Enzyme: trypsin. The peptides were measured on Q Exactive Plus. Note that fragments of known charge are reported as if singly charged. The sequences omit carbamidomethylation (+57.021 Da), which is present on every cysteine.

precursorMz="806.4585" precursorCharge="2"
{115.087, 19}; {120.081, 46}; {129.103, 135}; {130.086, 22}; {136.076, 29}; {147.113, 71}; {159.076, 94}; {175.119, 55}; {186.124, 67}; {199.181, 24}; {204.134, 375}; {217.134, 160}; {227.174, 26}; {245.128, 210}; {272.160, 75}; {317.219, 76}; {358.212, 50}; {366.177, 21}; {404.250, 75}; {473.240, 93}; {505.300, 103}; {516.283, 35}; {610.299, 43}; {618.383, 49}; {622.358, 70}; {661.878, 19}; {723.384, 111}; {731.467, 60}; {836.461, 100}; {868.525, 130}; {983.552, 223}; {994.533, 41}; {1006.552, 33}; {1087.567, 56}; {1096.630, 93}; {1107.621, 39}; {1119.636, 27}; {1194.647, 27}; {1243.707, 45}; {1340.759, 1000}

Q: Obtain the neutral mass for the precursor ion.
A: 1610.902 Da, obtained as 2 × (m/z − 1.00728).

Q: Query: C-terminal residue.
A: Lysine, symbol K.

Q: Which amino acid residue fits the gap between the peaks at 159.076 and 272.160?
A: Peak-to-peak difference 113.084; matches leucine or isoleucine (L/I), residue mass 113.084.

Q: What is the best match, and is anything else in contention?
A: TGLPFIDHLITSIGK 99%

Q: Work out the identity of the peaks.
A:
1340.759: y12
204.134: y2
983.552: y9
245.128: PF internal
217.134: PF-CO internal
129.103: y1-H2O
868.525: y8
723.384: PFIDHL internal
505.300: y5
159.076: b2
473.240: PFID internal
1096.630: y10
317.219: y3
404.250: y4
272.160: b3
147.113: y1
622.358: y11++
186.124: y2-H2O
731.467: y7
358.212: LPF internal
618.383: y6
120.081: Imm-F
1243.707: y11
610.299: PFIDH internal
994.533: b9
1107.621: b10
516.283: b5
227.174: LI internal
199.181: LI-CO internal
130.086: y1-NH3
366.177: IDH internal
661.878: y12-H2O++

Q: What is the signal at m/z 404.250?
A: At m/z 404.250 the ion is y4, which denotes the last 4 residues (SIGK), charge 1+.

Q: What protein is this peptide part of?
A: Imidazoleglycerol-phosphate dehydratase (hisB, A0A060HJ64), residues 38 to 52.

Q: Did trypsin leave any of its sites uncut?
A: No missed cleavages.

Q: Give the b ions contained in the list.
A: b2, b3, b5, b9 and b10.